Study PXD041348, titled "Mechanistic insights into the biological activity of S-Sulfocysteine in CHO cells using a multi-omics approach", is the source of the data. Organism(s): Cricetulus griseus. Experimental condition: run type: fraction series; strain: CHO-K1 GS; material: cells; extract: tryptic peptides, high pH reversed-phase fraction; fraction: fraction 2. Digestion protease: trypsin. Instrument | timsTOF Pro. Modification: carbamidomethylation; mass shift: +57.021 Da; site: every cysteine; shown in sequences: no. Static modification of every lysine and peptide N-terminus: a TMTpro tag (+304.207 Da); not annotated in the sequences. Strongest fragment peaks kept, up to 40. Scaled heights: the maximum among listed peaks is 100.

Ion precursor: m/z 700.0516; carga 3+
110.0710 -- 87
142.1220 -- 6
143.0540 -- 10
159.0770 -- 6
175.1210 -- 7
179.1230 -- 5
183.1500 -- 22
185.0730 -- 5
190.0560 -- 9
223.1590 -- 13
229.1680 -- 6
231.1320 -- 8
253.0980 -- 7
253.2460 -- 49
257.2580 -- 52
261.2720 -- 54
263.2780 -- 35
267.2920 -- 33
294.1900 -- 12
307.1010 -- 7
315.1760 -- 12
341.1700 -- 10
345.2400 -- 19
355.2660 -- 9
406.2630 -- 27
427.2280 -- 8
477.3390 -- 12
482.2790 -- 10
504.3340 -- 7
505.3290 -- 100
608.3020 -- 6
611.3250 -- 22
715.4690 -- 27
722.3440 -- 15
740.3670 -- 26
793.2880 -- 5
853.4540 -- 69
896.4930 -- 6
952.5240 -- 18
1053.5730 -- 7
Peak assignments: {"imm H": 110.07, "y1": 175.12, "b1": 406.26, "y7++": 427.23, "a2": 477.34, "y4": 482.28, "b2": 505.33, "y5": 611.33, "b4": 715.47, "y6-H2O": 722.34, "y6": 740.37, "y7": 853.45, "y8": 952.52, "y9": 1053.57}
Interpretation: TVPLTDNTVIEEHLGR (0.99)
Modified residues: only the fixed ones; Formula: C85[13C]7H153N23[15N]2O30; Explained intensity: 51%; Taxon: Cricetulus griseus; Observed mass: 2097.133 Da